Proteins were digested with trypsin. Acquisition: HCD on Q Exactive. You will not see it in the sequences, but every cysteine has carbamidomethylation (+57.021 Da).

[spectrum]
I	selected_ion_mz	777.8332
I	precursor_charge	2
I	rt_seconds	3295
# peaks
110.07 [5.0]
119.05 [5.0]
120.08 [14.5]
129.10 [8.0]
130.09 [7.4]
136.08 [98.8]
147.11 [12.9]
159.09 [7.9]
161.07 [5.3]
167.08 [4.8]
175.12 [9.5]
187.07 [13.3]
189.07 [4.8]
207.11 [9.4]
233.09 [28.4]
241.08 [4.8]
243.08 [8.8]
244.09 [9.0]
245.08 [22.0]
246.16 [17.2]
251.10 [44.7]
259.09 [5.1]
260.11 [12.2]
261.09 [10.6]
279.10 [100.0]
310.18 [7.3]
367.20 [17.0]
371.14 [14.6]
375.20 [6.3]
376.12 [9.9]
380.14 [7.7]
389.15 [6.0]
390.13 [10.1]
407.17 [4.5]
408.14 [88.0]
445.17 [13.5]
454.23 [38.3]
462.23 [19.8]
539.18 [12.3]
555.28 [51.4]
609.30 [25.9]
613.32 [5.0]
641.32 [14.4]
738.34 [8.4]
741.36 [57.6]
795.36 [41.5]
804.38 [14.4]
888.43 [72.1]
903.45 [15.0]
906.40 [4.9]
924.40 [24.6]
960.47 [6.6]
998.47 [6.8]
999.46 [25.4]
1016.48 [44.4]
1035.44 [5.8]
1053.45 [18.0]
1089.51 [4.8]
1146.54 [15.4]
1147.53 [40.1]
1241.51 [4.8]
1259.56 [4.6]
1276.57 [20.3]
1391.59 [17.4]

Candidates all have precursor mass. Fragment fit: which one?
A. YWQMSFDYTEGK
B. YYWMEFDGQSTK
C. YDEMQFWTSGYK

Answer: C
Tally of matched b and y ions: 2 for A, 2 for B and 14 for C.

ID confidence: 99%
Peak labels:
imm(F)	120.08
y1-H2O+	129.10
y1-NH3+	130.09
imm(Y)	136.08
y1+	147.11
imm(W)	159.09
internal DE	245.08
a2+	251.10
internal MQ	260.11
b2-H2O+	261.09
b2+	279.10
y2+	310.18
y3+	367.20
internal EMQ-H2O	371.14
internal DEM	376.12
a3+	380.14
internal EMQ	389.15
b3-H2O+	390.13
internal MQF	407.17
b3+	408.14
y4+	454.23
b4+	539.18
y5+	555.28
y6+	741.36
y7+	888.43
y8-H2O+	998.47
y8-NH3+	999.46
y8+	1016.48
y9+	1147.53
y10+	1276.57
y11+	1391.59